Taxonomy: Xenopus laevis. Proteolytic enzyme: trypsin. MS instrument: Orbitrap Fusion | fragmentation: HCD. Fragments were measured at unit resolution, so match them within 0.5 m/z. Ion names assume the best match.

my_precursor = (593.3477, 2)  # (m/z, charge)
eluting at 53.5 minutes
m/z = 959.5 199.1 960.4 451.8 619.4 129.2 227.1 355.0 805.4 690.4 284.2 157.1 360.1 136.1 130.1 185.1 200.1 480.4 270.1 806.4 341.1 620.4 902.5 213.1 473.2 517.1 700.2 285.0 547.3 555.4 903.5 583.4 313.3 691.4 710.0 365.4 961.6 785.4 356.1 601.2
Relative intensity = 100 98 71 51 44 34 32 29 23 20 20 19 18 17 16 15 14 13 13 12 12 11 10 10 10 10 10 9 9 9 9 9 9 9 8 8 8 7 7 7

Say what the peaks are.
- 619.4: y5+
- 690.4: y6+
- 805.4: y7+
- 902.5: y8+
- 451.8: y8++
- 959.5: y9+
- 480.4: y9++
- 227.1: b2+
- 284.2: b3+
- 129.2: y1-H2O+
- 199.1: a2+
- 136.1: imm. Y
- 620.4: y5+ iso1
- 691.4: y6+ iso1
- 806.4: y7+ iso1
- 960.4: y9+ iso1

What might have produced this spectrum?
1. IIGPDAPYVIK [99%]

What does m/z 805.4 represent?
The peak at m/z 805.4 belongs to y7+, i.e. the last 7 residues (DAPYVIK), charge 1+.

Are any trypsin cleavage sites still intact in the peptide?
None were missed.